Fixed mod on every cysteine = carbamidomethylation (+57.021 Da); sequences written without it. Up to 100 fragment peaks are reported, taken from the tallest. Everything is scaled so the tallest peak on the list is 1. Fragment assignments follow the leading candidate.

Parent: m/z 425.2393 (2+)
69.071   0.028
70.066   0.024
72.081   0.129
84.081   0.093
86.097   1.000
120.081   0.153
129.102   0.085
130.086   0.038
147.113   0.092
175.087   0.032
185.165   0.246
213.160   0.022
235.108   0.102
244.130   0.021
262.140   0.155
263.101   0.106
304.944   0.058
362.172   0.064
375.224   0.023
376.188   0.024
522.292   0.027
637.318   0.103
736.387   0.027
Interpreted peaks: 147.11 (y1) | 262.14 (y2) | 375.22 (y3) | 522.29 (y4) | 637.32 (y5) | 736.39 (y6) | 213.16 (b2) | 129.10 (y1-H2O) | 130.09 (y1-NH3) | 244.13 (y2-H2O) | 185.17 (a2) | 235.11 (internal DF-CO) | 263.10 (internal DF) | 362.17 (internal VDF) | 376.19 (internal DFL) | 72.08 (V immonium) | 84.08 (K-NH3 immonium) | 86.10 (L/I immonium) | 120.08 (F immonium)
Candidate: IVDFLDK
ID confidence: 98%
Modified residues: none
Chemical formula: C40H64N8O12
Mass error: -0.4 ppm
Bonds covered: 6 of 6
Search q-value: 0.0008
Residues whose order the peaks leave open: none

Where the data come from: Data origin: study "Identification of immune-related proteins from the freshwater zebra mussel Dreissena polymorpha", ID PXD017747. The sample is from Dreissena polymorpha. Cleaved with trypsin. The mass spectrometer was Q Exactive HF.